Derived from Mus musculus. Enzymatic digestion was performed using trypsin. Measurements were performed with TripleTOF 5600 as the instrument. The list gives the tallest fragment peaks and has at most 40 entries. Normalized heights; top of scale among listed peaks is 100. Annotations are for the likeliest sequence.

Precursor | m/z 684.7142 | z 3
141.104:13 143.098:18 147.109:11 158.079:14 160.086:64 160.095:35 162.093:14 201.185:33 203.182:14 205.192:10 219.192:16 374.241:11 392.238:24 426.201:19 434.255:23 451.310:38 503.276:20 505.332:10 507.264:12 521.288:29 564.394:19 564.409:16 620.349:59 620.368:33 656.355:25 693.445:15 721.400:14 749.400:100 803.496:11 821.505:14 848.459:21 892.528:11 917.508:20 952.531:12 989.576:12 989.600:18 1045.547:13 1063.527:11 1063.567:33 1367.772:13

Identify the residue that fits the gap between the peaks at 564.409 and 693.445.
The difference is 129.036, which corresponds to glutamate (E), residue mass 129.043.

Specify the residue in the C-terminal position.
K, that is, lysine.

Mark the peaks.
451.310,y1
564.409,y2
693.445,y3
821.505,y4
892.528,y5
989.600,y6
392.238,b1
505.332,b2
620.349,b3
749.400,b4
848.459,b5
1063.567,b7
803.496,y4-H2O
1045.547,b7-H2O
721.400,a4
426.201,int. PAQE

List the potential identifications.
[iTRAQ8plex]-SLDEVSQPAQELK[iTRAQ8plex] - 0.99

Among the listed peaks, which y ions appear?
y1, y2, y3, y4, y5 and y6.